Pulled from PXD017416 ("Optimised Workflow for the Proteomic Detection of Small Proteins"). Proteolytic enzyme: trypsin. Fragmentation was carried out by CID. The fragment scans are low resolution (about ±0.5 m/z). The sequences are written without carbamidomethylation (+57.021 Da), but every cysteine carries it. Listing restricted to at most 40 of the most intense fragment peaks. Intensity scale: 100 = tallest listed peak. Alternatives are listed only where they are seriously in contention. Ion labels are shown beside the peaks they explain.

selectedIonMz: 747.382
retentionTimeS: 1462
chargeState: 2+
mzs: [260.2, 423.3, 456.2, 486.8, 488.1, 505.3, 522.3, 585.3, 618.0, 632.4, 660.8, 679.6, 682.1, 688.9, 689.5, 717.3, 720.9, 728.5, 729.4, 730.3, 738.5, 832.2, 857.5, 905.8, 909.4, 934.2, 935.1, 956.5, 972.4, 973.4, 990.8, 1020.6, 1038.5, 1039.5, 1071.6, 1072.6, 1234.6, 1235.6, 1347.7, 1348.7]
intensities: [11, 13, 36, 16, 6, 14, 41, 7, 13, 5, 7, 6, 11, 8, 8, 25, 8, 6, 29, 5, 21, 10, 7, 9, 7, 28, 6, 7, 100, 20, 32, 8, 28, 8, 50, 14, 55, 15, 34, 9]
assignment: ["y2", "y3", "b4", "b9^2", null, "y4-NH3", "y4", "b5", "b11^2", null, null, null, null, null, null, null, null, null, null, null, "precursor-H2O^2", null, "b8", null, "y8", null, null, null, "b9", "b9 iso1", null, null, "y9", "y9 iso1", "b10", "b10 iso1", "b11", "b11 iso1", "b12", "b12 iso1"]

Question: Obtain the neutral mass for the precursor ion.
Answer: Neutral mass = 2 × (m/z − 1.00728) = 1492.749 Da.

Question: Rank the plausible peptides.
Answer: RLADENSADVYLK
Confidence: near certain

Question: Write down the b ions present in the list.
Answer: b4, b5, b8, b9, b10, b11 and b12.

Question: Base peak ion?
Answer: What appears at m/z 972.4 is b9, namely the first 9 residues (RLADENSAD), charge 1+.